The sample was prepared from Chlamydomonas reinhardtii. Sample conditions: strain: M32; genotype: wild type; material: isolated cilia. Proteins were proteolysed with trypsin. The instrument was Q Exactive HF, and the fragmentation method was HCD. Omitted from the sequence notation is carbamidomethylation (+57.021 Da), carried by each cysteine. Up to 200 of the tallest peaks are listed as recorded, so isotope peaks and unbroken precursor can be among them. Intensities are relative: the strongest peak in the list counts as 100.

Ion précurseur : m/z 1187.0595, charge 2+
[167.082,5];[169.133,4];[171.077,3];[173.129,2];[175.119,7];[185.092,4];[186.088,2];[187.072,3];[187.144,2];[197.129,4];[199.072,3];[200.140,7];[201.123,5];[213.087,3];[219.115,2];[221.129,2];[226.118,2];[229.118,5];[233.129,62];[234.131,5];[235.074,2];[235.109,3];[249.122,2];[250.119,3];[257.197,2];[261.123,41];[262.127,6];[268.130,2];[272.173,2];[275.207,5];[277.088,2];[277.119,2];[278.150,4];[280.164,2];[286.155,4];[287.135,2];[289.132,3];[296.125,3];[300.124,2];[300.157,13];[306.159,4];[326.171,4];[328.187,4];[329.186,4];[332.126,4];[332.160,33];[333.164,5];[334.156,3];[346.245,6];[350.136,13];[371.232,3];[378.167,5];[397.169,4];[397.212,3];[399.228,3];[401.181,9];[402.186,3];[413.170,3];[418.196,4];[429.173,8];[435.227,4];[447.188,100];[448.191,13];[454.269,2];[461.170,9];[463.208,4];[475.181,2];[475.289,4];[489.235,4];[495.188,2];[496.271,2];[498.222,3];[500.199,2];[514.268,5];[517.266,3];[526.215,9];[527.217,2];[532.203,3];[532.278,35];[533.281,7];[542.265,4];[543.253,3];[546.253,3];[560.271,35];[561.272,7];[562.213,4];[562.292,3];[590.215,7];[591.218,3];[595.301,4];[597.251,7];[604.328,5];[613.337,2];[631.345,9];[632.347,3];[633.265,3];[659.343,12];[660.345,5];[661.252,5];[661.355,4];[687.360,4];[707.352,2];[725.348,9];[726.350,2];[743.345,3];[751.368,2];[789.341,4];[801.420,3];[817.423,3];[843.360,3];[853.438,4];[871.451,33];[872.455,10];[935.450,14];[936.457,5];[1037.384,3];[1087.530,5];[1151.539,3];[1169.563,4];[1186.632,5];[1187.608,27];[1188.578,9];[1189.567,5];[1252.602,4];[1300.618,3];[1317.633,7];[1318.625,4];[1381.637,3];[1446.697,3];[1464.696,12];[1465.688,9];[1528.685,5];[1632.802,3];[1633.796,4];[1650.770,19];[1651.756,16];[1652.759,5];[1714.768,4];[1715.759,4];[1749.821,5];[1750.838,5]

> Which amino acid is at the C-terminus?
It is lysine (K).

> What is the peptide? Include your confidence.
1. PYADLVWFETSEPSM(ox)EEAKK, 0.99

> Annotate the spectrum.
167.082  internal-PS-H2O
185.092  internal-PS
187.072  internal-AD
200.140  internal-AK
201.123  internal-DL-CO
229.118  internal-DL
233.129  a(2)
234.131  a(2) isotope
235.074  internal-SM(ox)
235.109  internal-YA
249.122  internal-FE-CO
257.197  y(2)-H2O
261.123  b(2)
262.127  b(2) isotope
275.207  y(2)
277.088  internal-M(ox)E
277.119  internal-FE
286.155  internal-VW
300.157  internal-ADL
306.159  internal-WF-CO
328.187  internal-DLV
332.126  internal-PSM(ox)
332.160  b(3)
333.164  b(3) isotope
334.156  internal-WF
346.245  y(3)
350.136  internal-YAD
378.167  internal-FET
429.173  b(4)-H2O
447.188  b(4)
448.191  b(4) isotope
461.170  internal-EPSM(ox)
475.289  y(4)
514.268  internal-DLVW
532.278  a(5)
533.281  a(5) isotope
542.265  b(5)-H2O
560.271  b(5)
561.272  b(5) isotope
590.215  internal-PSM(ox)EE
591.218  internal-PSM(ox)EE isotope
604.328  y(5)
631.345  a(6)
632.347  a(6) isotope
659.343  b(6)
660.345  b(6) isotope
661.252  internal-PSM(ox)EEA
751.368  y(6)
871.451  y(8)-CH4SO
872.455  y(8)-CH4SO isotope
935.450  y(8)
936.457  y(8) isotope
1087.530  y(10)-CH4SO
1151.539  y(10)
1188.578  y(11)-CH4SO
1464.696  y(13)-CH4SO
1465.688  y(13)-CH4SO isotope
1528.685  y(13)
1650.770  y(14)-CH4SO
1714.768  y(14)
1715.759  y(14) isotope